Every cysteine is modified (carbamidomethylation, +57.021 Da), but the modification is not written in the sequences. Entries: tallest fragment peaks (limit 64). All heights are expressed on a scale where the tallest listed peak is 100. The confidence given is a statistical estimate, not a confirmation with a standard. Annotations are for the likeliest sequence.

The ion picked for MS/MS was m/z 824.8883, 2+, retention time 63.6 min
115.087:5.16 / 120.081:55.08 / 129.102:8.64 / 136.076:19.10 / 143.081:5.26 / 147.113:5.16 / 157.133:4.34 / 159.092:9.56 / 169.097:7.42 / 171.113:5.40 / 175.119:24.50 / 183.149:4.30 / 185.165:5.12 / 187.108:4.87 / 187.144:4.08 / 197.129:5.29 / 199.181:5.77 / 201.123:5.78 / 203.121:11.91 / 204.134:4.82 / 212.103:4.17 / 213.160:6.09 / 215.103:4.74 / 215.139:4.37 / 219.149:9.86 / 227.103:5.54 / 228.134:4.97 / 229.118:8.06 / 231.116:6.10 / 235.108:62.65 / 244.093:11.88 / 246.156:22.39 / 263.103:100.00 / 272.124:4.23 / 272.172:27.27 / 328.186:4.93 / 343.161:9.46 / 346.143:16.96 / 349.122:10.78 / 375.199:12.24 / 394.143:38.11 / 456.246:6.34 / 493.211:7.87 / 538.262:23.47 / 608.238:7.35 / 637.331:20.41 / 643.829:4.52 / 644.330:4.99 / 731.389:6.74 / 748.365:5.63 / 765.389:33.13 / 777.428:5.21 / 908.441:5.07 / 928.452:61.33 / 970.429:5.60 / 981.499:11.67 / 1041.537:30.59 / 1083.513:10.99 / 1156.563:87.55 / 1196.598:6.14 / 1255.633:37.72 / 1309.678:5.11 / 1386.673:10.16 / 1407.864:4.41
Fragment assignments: immonium F = 120.081; immonium Y = 136.076; y_1 = 175.119; VD-CO internal = 187.108; DL-CO internal = 201.123; MV-CO internal = 203.121; VD internal = 215.103; QV internal = 228.134; DL internal = 229.118; MV internal = 231.116; a_2 = 235.108; y_2 = 246.156; b_2 = 263.103; VDL internal = 328.186; MVD internal = 346.143; y_3 = 375.199; b_3 = 394.143; b_4 = 493.211; y_4 = 538.262; b_5 = 608.238; y_5 = 637.331; y_6-NH3 = 748.365; y_6 = 765.389; y_7 = 928.452; y_8 = 1041.537; y_9 = 1156.563; y_10 = 1255.633; y_11 = 1386.673
Leading candidate: DFMVDLYQVYEAR
Certainty: 99%
Could also be: none in contention
Modifications: none
Molecular formula: C75H109N17O23S
Calculated monoisotopic mass: 1647.7603 Da
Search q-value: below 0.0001
Organism: Cupriavidus necator
Measured neutral mass: 1647.762 Da
Residues whose order the peaks leave open: D1-F2

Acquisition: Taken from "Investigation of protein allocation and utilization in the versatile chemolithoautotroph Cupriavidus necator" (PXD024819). Taxon: Cupriavidus necator H16. Recorded for this sample: strain: H16 (DSM 428); genome: GCA_000009285.2; material: whole cells; setting: chemostat steady state; medium: minimal medium, ammonium limitation (fructose carbon source); dilution rate: 0.20 per hour. The peptides come from proteins digested with trypsin. Peptides were fragmented with HCD and the spectra were recorded on Q Exactive HF.